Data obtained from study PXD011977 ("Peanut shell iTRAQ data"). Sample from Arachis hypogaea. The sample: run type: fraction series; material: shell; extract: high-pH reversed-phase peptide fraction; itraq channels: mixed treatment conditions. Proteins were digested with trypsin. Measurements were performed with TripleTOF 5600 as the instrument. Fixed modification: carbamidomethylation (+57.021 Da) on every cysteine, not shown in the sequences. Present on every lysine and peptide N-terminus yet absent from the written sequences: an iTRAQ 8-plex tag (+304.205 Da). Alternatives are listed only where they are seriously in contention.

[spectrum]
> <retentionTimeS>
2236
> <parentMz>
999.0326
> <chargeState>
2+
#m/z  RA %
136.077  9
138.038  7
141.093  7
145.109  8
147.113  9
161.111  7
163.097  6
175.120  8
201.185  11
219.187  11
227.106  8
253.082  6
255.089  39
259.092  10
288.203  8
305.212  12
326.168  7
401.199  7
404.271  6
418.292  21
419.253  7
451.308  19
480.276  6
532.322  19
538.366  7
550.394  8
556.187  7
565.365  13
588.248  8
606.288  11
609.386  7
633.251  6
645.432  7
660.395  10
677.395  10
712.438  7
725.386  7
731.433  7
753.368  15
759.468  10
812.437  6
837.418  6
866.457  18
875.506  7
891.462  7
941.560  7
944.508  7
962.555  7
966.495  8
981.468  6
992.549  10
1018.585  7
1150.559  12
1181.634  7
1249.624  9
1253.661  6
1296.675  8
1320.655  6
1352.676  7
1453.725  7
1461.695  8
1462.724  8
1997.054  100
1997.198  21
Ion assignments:
ion	m/z
b1	418.29
b2	565.37
cleaved tag	305.21
b6	1150.56
y3-NH3	660.40
imm. Y	136.08
b7	1249.62
b4	875.51
y6	962.56
y4-NH3	731.43
b3	712.44
b8	1320.66
Proposed peptide: LFFYCDVAPEK (prob. 0.99)
Error: -4.2 ppm; Bond coverage: 8 of 10; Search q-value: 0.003; Residues the ladder does not order: P9-K11